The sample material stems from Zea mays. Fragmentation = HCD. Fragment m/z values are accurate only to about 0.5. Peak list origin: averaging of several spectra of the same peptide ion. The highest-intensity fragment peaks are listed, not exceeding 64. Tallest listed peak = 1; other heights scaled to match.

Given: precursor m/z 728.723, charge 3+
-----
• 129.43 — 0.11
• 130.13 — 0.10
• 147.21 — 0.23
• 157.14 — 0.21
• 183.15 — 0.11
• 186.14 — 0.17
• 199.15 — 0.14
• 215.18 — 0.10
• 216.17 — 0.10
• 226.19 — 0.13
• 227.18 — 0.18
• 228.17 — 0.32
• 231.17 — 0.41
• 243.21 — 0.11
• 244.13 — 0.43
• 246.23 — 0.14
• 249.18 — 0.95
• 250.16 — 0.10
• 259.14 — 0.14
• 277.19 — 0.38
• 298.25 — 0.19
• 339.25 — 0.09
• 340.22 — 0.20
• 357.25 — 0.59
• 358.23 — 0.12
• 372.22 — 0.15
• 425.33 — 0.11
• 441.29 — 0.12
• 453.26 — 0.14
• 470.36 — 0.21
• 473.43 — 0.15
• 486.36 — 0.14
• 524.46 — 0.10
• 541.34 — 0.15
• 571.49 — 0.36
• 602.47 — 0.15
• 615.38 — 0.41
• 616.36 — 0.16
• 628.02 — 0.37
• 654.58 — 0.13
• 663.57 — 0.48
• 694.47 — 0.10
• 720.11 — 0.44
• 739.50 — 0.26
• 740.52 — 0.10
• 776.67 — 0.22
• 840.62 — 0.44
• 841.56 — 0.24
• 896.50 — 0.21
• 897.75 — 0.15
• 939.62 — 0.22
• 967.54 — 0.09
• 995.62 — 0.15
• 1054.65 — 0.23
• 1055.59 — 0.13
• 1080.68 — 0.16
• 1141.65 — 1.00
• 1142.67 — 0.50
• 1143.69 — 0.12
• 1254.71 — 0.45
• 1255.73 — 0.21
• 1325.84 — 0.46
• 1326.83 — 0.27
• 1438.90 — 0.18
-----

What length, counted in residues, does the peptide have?
Length: 19 residues.

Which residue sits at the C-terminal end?
Residue: lysine (K).

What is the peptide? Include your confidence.
EFLNELLAISDVTHENLVK 99%

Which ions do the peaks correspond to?
y1-NH3: 130.13
y1: 147.21
y2-H2O: 228.17
y2: 246.23
a2: 249.18
b2-H2O: 259.14
b2: 277.19
b3-H2O: 372.22
y8²⁺: 470.36
y4: 473.43
b4-H2O: 486.36
y10²⁺: 571.49
y5: 602.47
b5-H2O: 615.38
y11²⁺: 628.02
y12-H2O²⁺: 654.58
y12²⁺: 663.57
y13²⁺: 720.11
y6: 739.50
y6 13C: 740.52
y14²⁺: 776.67
y7: 840.62
y8: 939.62
y9: 1054.65
y9 13C: 1055.59
y10: 1141.65
y10 13C: 1142.67
y11: 1254.71
y11 13C: 1255.73
y12: 1325.84
y13: 1438.90

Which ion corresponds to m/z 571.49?
m/z 571.49 is due to y10²⁺, that is, the last 10 residues (SDVTHENLVK), charge 2+.

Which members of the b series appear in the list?
b2.

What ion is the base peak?
Ion: y10. m/z: 1141.65. Corresponds to the last 10 residues (SDVTHENLVK), charge 1+.

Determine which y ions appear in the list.
y1, y2, y4, y5, y6, y7, y8, y9, y10, y11, y12, y13 and y14.